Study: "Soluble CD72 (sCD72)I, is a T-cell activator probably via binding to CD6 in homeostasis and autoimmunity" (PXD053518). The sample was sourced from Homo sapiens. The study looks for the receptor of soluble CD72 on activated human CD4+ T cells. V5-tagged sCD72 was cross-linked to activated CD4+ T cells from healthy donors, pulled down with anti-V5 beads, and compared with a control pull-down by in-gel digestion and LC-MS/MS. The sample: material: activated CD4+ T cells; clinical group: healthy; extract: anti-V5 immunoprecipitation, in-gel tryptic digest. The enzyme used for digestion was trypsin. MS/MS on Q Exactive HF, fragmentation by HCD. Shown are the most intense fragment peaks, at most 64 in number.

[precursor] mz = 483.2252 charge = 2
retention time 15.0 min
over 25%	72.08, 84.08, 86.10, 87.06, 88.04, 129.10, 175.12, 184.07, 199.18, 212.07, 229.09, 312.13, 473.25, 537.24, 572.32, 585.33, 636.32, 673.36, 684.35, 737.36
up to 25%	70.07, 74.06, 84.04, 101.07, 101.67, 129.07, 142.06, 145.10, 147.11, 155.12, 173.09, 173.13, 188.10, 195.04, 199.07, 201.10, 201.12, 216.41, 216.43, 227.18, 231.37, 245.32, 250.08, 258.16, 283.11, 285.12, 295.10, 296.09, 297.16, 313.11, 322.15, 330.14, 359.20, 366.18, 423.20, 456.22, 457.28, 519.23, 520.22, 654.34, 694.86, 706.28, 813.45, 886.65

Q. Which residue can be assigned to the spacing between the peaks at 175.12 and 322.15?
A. They sit 147.03 apart, and that matches methionine (M) with oxidation (residue mass 147.04).

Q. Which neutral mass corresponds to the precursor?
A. 964.436 Da; that is (m/z − 1.00728) times 2.

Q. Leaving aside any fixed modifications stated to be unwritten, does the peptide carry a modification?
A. Yes, the peptide bears oxidation on M7.

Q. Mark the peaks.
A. 175.12: y1 | 322.15: y2 | 423.20: y3 | 537.24: y4 | 636.32: y5 | 737.36: y6 | 229.09: b2 | 330.14: b3 | 258.16: y2-CH4SO | 359.20: y3-CH4SO | 473.25: y4-CH4SO | 519.23: y4-H2O | 520.22: y4-NH3 | 572.32: y5-CH4SO | 673.36: y6-CH4SO | 212.07: b2-NH3 | 312.13: b3-H2O | 313.11: b3-NH3 | 87.06: a1 | 201.10: a2 | 72.08: immonium V | 74.06: immonium T

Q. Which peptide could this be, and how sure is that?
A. NNTVNTM(ox)R [99%]

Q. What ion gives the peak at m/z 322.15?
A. m/z 322.15 corresponds to y2, i.e. the last 2 residues (MR), charge 1+.

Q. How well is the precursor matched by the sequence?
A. Calc. m/z 483.2271, error -3.9 ppm.

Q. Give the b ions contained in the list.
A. b2 and b3.